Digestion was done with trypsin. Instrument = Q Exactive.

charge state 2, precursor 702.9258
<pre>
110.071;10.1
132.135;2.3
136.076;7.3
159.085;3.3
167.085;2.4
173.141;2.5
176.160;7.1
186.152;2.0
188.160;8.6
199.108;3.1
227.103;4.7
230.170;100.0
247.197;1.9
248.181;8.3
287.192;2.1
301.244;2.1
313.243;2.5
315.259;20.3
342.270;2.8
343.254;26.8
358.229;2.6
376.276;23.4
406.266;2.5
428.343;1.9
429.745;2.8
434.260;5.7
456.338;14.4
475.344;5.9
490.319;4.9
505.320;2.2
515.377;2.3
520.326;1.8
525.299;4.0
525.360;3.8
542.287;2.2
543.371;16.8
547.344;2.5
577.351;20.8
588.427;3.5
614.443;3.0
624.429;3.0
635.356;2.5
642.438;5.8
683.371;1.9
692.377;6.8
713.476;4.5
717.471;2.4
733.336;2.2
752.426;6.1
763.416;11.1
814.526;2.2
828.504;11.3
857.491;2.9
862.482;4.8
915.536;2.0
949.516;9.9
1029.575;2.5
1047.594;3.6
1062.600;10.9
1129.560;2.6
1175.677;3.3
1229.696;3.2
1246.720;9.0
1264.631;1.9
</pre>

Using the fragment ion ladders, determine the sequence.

A precursor at m/z 702.9258 with charge 2+ means a neutral mass of 1403.837 Da.

From the C-terminus, the y series, with water plus one proton (19.018) as its origin:
y1 376.276: +357.258 = K(+229.16)
y2 490.319: +114.043 = N
y3 577.351: +87.032 = S
y4 692.377: +115.026 = D
y5 763.416: +71.039 = A
y6 862.482: +99.066 = V
y7 949.516: +87.034 = S
y8 1062.600: +113.084 = L/I
Remaining mass between the last y ion and MH+: 342.24 = L/I with the terminal +229.16

b-ion ladder, read starting at the N-terminus, from a single proton (1.007):
b1 343.254: +342.247 = L/I with the terminal +229.16
b2 456.338: +113.084 = L/I
b3 543.371: +87.033 = S
b4 642.438: +99.067 = V
b5 713.476: +71.038 = A
b6 828.504: +115.028 = D
b7 915.536: +87.032 = S
b8 1029.575: +114.039 = N
From the end of the b ladder to the whole peptide (MH+, less water): 357.26 = K(+229.16)

The spectrum matches (tmt)-ILSVADSNK(tmt), whose calculated mass is 1403.839 Da. The steps do not tell L from I, so the letters chosen there are not shown by the ladders.

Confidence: very strong, 99%
Peak assignments:
230.170  tag ion
315.259  a1
343.254  b1
376.276  y1
428.343  a2
456.338  b2
490.319  y2
515.377  a3
525.360  b3-H2O
543.371  b3
577.351  y3
614.443  a4
624.429  b4-H2O
642.438  b4
692.377  y4
713.476  b5
763.416  y5
828.504  b6
862.482  y6
915.536  b7
949.516  y7
1029.575  b8
1062.600  y8